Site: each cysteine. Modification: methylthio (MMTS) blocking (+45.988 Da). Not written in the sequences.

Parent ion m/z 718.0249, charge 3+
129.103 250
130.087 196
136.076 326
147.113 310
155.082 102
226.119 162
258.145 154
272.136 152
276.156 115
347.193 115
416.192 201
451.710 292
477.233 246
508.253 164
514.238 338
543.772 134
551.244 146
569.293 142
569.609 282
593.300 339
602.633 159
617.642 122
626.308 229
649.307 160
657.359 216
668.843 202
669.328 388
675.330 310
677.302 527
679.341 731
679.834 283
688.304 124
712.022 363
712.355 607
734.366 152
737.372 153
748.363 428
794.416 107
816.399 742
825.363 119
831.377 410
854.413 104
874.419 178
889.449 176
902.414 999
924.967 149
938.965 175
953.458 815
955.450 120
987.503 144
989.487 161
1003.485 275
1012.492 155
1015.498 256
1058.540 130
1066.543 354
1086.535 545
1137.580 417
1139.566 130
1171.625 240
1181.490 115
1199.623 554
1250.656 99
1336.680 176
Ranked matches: none found
Observed mass: 2151.053 Da

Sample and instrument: The sample originates from Arabidopsis thaliana. Sample details: strain: Col-0; material: seedlings, 7-day-old; extract: streptavidin pull-down of biotinylated proteins, on-bead trypsin digest. Proteins were proteolysed with trypsin. The fragmentation method was HCD, and the measurements were made on Orbitrap Exploris 480.